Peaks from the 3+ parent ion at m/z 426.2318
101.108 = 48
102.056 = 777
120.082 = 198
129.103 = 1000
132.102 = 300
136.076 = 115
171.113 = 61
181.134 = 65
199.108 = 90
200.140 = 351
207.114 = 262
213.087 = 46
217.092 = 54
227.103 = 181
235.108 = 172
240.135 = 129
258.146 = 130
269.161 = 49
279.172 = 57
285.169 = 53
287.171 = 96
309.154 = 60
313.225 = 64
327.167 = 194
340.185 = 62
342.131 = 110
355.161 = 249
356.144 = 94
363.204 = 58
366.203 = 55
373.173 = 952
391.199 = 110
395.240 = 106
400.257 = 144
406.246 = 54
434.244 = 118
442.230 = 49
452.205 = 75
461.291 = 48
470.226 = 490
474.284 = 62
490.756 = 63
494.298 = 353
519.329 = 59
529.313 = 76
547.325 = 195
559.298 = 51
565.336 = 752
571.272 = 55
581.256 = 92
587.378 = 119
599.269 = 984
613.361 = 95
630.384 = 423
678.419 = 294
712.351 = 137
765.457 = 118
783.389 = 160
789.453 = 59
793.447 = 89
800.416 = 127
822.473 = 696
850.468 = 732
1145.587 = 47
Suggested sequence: KEDPELAKSFI [almost certain]
Mods: none
Molecular formula: C58H93N13O19
Precursor mass error: +2.0 ppm
Intensity explained: 64%
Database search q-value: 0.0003
Organism: Homo sapiens
Neutral mass: 1275.674 Da
Residues whose order the peaks leave open: K1-E2
Explained peaks:
101.108 = 48 = a1
102.056 = 777 = immonium E
120.082 = 198 = immonium F
129.103 = 1000 = none
132.102 = 300 = y1
136.076 = 115 = none
171.113 = 61 = none
181.134 = 65 = none
199.108 = 90 = none
200.140 = 351 = internal-AK
207.114 = 262 = internal-SF-CO
213.087 = 46 = internal-DP
217.092 = 54 = none
227.103 = 181 = b4-NH3^2+
235.108 = 172 = internal-SF
240.135 = 129 = b2-H2O
258.146 = 130 = b2
269.161 = 49 = internal-AKS-H2O
279.172 = 57 = y2
285.169 = 53 = none
287.171 = 96 = internal-AKS
309.154 = 60 = none
313.225 = 64 = internal-LAK
327.167 = 194 = none
340.185 = 62 = internal-PEL
342.131 = 110 = internal-EDP
355.161 = 249 = b3-H2O
356.144 = 94 = b3-NH3
363.204 = 58 = internal-KSF
366.203 = 55 = y3
373.173 = 952 = b3
391.199 = 110 = none
395.240 = 106 = none
400.257 = 144 = internal-LAKS
406.246 = 54 = none
434.244 = 118 = internal-AKSF
442.230 = 49 = a4
452.205 = 75 = none
461.291 = 48 = none
470.226 = 490 = b4
474.284 = 62 = none
490.756 = 63 = b9-H2O^2+
494.298 = 353 = y4
519.329 = 59 = none
529.313 = 76 = none
547.325 = 195 = y5-H2O
559.298 = 51 = none
565.336 = 752 = y5
571.272 = 55 = a5
581.256 = 92 = b5-H2O
587.378 = 119 = none
599.269 = 984 = b5
613.361 = 95 = none
630.384 = 423 = none
678.419 = 294 = y6
712.351 = 137 = b6
765.457 = 118 = none
783.389 = 160 = b7
789.453 = 59 = y7-H2O
793.447 = 89 = none
800.416 = 127 = none
822.473 = 696 = none
850.468 = 732 = none
1145.587 = 47 = b10

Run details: The sample derives from Homo sapiens. Recorded for this sample: extract: MHC class I immunoprecipitated peptides. The workflow contained no protease digestion step. MS used: orbitrap.